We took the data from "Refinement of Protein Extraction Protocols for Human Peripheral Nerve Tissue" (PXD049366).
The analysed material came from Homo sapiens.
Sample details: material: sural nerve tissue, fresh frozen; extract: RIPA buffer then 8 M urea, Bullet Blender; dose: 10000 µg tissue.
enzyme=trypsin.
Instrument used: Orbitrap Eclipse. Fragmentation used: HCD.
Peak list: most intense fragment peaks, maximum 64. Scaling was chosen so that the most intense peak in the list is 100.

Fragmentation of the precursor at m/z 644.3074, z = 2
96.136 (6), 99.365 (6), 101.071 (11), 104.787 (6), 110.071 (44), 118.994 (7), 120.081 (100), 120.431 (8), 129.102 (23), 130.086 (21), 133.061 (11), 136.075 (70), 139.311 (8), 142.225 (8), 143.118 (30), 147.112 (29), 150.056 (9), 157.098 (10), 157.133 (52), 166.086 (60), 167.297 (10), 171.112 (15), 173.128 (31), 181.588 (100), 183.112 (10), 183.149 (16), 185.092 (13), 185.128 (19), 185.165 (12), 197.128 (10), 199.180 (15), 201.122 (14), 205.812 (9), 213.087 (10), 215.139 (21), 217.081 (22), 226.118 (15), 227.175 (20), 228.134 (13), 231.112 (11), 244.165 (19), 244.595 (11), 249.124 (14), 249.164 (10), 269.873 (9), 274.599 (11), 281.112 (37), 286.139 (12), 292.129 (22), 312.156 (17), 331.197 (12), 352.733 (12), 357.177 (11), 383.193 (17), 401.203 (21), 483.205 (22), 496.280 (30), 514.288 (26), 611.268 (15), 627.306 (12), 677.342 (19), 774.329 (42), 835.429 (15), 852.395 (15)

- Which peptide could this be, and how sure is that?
  AIDTIYQTTDF (almost certain, 99%)

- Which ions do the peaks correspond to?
  101.071  immonium Q
120.081  immonium F
136.075  immonium Y
157.133  a2
166.086  y1
185.128  b2
281.112  y2
383.193  b4-H2O
401.203  b4
483.205  y4
496.280  b5-H2O
514.288  b5
611.268  y5
677.342  b6
774.329  y6